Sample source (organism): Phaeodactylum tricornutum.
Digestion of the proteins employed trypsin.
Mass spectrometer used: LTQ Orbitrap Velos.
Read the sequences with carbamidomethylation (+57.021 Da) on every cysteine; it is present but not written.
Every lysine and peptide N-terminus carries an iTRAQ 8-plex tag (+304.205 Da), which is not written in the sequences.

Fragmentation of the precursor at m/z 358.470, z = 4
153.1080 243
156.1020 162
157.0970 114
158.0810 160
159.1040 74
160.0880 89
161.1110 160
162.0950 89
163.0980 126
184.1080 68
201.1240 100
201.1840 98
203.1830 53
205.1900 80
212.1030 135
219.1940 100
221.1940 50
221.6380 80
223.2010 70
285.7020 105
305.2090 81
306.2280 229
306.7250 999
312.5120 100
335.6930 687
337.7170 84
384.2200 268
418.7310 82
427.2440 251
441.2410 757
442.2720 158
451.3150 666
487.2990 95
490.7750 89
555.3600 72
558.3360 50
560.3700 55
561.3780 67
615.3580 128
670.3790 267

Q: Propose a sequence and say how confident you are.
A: HIDPNVK
ID confidence: 0.99

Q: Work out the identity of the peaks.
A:
mz,ion
451.3150,y1
442.2720,b1
221.6380,b1++
555.3600,b2
670.3790,b3
335.6930,b3++
384.2200,b4++
441.2410,b5++
490.7750,b6++
184.1080,int(PN-CO)
212.1030,int(PN)
305.2090,whole tag